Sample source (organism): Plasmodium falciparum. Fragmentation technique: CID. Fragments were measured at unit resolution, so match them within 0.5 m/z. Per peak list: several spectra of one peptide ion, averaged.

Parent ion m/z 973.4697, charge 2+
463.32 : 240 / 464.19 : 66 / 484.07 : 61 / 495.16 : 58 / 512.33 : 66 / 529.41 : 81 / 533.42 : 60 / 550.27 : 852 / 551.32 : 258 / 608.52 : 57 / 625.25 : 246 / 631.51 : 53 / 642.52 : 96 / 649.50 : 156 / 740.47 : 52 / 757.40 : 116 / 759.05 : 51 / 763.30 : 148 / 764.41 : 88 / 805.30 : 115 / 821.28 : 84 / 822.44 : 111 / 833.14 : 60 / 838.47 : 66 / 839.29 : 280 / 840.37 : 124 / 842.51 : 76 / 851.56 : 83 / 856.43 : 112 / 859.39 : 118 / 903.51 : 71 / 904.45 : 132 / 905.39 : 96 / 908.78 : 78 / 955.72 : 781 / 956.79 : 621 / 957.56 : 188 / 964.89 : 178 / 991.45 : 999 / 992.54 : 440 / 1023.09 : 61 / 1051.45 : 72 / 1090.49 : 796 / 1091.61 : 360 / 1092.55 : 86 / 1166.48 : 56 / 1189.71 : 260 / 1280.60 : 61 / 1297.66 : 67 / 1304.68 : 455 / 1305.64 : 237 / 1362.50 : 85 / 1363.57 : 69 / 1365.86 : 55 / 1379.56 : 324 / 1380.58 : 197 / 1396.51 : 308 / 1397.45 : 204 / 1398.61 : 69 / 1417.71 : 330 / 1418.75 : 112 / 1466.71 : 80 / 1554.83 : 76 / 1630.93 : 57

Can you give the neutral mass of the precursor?
1944.925 Da, which is the difference m/z − 1.00728 multiplied by 2.

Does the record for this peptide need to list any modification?
Modifications to report: none.

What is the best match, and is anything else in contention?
{"NNSNVLDVVNNNVSSNSR": "secure"}

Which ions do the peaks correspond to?
991.45: y9
550.27: y5
1090.49: y10
955.72: b9
1304.68: y12
992.54: y9+i
1091.61: y10+i
1417.71: y13
1396.51: b13
839.29: b8-17
1189.71: y11
551.32: y5+i
625.25: b6-17
463.32: y4
1305.64: y12+i
1397.45: b13+i
649.50: y6
763.30: y7
840.37: b8-17+i
859.39: y8-18 or y16(2+)
757.40: b7
856.43: b8
1418.75: y13+i
642.52: b6
764.41: y7+i
529.41: b5
1466.71: b14-17
1051.45: b10-18
1297.66: b12
464.19: y4+i
512.33: b5-17
838.47: b8-18
1280.60: b12-17
533.42: y5-17
1630.93: y15
1166.48: b11-17
631.51: y6-18
740.47: b7-17
759.05: y14(2+)

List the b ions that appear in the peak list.
b5, b6, b7, b8, b9, b12 and b13.

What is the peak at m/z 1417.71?
What appears at m/z 1417.71 is y13, namely the last 13 residues (LDVVNNNVSSNSR), charge 1+.

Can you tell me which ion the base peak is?
The m/z 991.45 peak is y9, meaning the last 9 residues (NNNVSSNSR), charge 1+.